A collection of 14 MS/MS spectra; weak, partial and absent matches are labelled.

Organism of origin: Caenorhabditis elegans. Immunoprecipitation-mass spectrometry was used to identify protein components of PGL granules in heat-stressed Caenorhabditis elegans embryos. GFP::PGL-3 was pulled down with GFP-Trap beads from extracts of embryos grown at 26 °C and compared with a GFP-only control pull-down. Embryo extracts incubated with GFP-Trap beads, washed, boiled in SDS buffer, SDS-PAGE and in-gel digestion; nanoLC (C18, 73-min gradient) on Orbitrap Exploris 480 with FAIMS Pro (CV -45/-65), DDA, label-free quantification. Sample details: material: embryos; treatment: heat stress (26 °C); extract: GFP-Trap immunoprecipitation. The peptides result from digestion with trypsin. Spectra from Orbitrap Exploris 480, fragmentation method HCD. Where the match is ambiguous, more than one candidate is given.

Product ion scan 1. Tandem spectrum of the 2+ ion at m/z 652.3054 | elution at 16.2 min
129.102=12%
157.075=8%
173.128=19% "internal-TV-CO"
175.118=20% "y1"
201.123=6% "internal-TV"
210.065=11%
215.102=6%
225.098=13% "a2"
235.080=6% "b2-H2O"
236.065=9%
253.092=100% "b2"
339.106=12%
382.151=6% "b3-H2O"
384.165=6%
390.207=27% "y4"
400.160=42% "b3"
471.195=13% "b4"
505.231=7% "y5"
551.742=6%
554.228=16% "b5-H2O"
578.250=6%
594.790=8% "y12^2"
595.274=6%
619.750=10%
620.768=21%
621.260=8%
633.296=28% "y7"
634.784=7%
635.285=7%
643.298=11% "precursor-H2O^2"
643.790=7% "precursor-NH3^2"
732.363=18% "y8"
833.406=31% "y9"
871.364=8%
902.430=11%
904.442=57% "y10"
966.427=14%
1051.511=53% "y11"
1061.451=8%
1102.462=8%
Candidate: DHFATVGADGSAR (0.99)
Molecular formula: C54H82N18O20
Intensity explained: 73%
Source protein: WD_REPEATS_REGION domain-containing protein (swan-1, Q93758)
Taxon: Caenorhabditis elegans
Residues whose order the peaks leave open: G7-A8, G10-A12

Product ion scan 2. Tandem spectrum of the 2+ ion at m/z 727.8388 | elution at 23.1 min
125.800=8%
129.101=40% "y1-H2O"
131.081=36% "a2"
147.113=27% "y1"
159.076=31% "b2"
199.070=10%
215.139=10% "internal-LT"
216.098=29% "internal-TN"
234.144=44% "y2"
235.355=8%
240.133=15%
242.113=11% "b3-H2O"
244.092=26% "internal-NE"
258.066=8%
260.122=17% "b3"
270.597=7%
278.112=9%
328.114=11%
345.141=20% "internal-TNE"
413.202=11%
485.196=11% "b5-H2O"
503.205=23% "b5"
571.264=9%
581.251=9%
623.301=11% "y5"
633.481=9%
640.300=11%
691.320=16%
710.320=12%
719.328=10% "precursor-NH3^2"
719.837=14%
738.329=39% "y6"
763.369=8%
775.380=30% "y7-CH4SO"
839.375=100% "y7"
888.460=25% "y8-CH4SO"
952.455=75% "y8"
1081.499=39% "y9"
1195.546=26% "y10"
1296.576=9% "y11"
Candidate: SATNELTDM[Oxidation]EISK (0.99)
Molecular formula: C58H99N15O26S
Intensity explained: 80%
Source protein: Uncharacterized protein (C33D9.13, C6KRJ1)
Taxon: Caenorhabditis elegans
Residues whose order the peaks leave open: S1-A2, M9-I11

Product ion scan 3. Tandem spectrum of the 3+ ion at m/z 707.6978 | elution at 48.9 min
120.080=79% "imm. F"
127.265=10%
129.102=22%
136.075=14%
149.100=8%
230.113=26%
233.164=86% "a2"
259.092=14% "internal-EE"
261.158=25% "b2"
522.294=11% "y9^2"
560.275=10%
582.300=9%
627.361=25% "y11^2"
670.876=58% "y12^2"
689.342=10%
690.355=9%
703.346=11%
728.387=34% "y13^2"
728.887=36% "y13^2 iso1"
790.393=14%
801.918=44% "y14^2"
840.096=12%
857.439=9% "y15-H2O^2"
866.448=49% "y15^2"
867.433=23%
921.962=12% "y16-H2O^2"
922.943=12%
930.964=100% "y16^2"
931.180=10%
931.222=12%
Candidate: FIEEFDSPIC[Carbamidomethyl]GVTVVRPR (0.90)
Molecular formula: C95H149N25O28S
Intensity explained: 73%
Source protein: Smad protein daf-3 (daf-3, Q95QI7)
Taxon: Caenorhabditis elegans
Residues whose order the peaks leave open: F1-I2, P8-I9, C10-R18

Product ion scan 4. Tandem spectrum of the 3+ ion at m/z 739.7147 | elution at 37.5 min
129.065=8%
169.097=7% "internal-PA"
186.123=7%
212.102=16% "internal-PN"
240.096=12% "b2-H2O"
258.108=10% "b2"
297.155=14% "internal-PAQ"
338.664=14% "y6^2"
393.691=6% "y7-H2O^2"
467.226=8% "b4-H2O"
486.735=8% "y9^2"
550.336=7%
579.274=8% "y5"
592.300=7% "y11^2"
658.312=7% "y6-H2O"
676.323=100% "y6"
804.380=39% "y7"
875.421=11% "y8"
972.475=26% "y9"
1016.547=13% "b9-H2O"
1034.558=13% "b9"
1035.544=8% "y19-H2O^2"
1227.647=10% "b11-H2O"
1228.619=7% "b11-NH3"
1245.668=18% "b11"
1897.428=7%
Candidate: EQNLVLHLSPNPAQPSTSER (0.90)
Molecular formula: C94H153N29O33
Intensity explained: 92%
Source protein: E3 ubiquitin-protein ligase PPP1R11 (C07H6.2, Q95YE7)
Taxon: Caenorhabditis elegans
Residues whose order the peaks leave open: E1-Q2, N3-S9, P10-N11, S16-R20

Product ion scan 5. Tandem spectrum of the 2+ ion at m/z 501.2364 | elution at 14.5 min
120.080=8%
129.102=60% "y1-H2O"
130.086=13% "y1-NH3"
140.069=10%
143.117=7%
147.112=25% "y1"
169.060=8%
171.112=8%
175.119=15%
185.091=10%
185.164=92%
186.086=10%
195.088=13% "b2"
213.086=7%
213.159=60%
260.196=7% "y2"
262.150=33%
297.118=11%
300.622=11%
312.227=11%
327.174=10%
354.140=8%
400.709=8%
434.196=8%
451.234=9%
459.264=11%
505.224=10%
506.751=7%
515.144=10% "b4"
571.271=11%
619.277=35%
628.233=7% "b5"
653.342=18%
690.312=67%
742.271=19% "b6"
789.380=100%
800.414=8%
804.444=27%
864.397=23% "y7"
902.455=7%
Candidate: HGC[Carbamidomethyl]C[Carbamidomethyl]INLK (0.90)
Molecular formula: C40H68N14O12S2
Intensity explained: 22%
Source protein: Protein DDI1 homolog 1 (ddi-1, Q17569)
Taxon: Caenorhabditis elegans
Residues whose order the peaks leave open: none

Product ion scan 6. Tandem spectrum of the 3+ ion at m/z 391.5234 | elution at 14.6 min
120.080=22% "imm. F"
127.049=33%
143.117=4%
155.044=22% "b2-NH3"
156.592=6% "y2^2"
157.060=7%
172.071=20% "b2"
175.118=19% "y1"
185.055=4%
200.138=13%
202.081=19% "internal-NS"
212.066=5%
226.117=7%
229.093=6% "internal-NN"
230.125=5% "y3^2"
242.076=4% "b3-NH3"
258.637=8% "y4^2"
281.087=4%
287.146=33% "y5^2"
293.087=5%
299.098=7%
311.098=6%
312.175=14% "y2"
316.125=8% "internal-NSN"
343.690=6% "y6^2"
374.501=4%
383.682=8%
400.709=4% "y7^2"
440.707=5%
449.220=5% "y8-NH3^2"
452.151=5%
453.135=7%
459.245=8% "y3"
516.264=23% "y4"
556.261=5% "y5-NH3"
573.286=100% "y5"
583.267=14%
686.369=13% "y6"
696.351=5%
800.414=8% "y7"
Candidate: GNSNNIGGFHR (0.99)
Molecular formula: C48H73N19O16
Intensity explained: 71%
Source protein: DEAD-box ATP-dependent RNA helicase rde-12 (rde-12, P90897)
Taxon: Caenorhabditis elegans
Residues whose order the peaks leave open: G1-N2, S3-N4

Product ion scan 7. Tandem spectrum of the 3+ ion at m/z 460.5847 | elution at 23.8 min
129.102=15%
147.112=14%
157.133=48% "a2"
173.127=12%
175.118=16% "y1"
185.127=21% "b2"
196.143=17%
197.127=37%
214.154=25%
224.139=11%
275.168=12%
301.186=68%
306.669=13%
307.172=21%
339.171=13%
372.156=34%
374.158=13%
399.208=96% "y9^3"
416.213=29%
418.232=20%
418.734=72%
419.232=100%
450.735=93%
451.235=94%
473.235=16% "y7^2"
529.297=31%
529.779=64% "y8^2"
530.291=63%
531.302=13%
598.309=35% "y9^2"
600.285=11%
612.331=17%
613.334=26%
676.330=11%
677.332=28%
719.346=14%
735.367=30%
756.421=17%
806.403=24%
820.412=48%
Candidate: ALHLEELNERR (0.90)
Molecular formula: C58H98N20O19
Intensity explained: 22%
Source protein: Eukaryotic translation initiation factor 3 subunit A (egl-45, P34339)
Taxon: Caenorhabditis elegans
Residues whose order the peaks leave open: A1-L2, E5-R10

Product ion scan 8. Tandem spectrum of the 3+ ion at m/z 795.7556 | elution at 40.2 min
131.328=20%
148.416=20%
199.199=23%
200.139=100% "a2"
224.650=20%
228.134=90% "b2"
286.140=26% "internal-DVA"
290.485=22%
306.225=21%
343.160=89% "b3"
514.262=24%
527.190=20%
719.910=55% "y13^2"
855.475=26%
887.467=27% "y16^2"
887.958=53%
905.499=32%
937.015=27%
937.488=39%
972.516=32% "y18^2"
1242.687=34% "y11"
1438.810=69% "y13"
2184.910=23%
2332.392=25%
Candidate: NIDVAVTSM[Oxidation]PVSTEIKPEPITK (0.90)
Molecular formula: C104H177N25O36S
Intensity explained: 57%
Source protein: 4Fe-4S ferredoxin-type domain-containing protein (cid-1, Q09409)
Taxon: Caenorhabditis elegans
Residues whose order the peaks leave open: N1-I2, A5-V6, T7-M9, P10-V11, S12-K22

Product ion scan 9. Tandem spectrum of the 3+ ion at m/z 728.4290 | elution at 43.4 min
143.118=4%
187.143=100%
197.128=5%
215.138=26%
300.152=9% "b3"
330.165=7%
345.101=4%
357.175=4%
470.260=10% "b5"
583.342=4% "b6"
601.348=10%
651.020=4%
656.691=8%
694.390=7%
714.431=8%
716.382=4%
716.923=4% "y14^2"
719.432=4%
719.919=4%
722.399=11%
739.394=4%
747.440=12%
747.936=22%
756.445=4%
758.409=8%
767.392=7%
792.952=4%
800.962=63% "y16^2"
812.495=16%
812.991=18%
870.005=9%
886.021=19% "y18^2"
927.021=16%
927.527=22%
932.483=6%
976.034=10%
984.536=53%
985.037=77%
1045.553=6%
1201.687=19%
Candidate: DALLGIPAPAVPRPVAGKPSTR (0.60)

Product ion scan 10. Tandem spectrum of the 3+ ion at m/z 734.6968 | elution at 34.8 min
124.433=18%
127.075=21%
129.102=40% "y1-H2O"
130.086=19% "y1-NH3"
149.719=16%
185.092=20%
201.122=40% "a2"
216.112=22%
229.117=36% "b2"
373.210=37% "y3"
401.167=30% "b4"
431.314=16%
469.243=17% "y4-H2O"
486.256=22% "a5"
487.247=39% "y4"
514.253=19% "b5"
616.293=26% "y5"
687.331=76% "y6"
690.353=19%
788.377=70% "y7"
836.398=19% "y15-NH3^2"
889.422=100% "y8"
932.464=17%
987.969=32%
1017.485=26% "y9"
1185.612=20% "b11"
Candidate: LDDGILKETEAQTTAENPEK (0.99)
Molecular formula: C92H152N24O38
Intensity explained: 78%
Source protein: ATP-dependent RNA helicase (mel-46, G5ED26)
Taxon: Caenorhabditis elegans
Residues whose order the peaks leave open: L1-D2, D3-G4, L6-A11, P18-K20

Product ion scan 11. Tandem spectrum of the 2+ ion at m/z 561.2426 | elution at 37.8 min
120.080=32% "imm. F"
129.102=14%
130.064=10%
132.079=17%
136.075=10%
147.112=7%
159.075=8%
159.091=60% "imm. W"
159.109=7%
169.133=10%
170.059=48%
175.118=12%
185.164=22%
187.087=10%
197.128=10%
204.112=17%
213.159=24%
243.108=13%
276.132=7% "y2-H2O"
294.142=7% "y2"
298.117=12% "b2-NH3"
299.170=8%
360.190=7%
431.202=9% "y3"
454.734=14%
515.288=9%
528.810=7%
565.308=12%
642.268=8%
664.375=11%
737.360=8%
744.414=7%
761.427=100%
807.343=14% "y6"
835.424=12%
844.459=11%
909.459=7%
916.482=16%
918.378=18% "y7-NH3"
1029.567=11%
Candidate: WQNFDHQF (0.90)
Molecular formula: C53H64N14O14
Intensity explained: 25%
Source protein: Probable DNA polymerase delta small subunit (F12F6.7, Q19366)
Taxon: Caenorhabditis elegans
Residues whose order the peaks leave open: W1-Q2, N3-D5, Q7-F8

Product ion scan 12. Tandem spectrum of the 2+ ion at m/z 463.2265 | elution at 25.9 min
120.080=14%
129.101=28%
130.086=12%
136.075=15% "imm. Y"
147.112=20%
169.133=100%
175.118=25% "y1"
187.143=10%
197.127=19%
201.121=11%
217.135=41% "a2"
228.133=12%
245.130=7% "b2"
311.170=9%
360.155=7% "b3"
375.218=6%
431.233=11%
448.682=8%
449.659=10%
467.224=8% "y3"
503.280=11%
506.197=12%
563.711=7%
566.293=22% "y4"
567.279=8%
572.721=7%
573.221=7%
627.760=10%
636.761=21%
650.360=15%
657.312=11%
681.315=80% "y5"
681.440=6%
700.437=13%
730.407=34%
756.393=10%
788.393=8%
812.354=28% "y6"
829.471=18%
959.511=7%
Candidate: LMDVYER (0.99)
Molecular formula: C40H64N10O13S
Intensity explained: 33%
Residues whose order the peaks leave open: Y5-E6

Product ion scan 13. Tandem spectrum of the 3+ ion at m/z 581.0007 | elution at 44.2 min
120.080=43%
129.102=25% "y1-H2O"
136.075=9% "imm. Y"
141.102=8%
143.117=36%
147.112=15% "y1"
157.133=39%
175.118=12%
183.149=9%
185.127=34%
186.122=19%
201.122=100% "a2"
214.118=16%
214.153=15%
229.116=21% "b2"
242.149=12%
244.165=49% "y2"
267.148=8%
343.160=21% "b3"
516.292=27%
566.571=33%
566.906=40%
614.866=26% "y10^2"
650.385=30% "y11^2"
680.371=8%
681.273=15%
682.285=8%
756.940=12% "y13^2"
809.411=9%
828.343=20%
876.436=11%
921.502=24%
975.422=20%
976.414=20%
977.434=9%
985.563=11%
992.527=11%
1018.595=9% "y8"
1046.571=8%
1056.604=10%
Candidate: DINVAPIKEQYILPK (0.99)
Molecular formula: C81H133N19O23
Intensity explained: 37%
Source protein: tRNA-dihydrouridine(47) synthase [NAD(P)(+)] (CELE_Y37E11B.5, Q9TYN2)
Taxon: Caenorhabditis elegans
Residues whose order the peaks leave open: D1-I2, P6-I7, K8-L13

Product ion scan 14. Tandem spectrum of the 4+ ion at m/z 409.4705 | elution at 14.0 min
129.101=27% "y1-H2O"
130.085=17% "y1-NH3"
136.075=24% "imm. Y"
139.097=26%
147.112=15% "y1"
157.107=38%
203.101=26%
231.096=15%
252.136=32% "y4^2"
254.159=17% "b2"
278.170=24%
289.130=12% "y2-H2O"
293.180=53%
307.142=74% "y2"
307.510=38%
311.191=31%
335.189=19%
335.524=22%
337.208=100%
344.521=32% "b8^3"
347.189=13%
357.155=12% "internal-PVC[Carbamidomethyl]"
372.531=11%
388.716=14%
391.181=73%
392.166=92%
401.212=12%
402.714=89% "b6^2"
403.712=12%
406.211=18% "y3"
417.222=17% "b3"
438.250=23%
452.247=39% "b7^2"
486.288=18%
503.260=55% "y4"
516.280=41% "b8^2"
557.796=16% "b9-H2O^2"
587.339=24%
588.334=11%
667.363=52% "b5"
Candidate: RPYIHHVQTPVC[Carbamidomethyl]K (0.99)
Molecular formula: C73H115N23O18S
Intensity explained: 46%
Source protein: Vitellogenin-6 (vit-6, P18948)
Taxon: Caenorhabditis elegans
Residues whose order the peaks leave open: R1-P2, I4-H5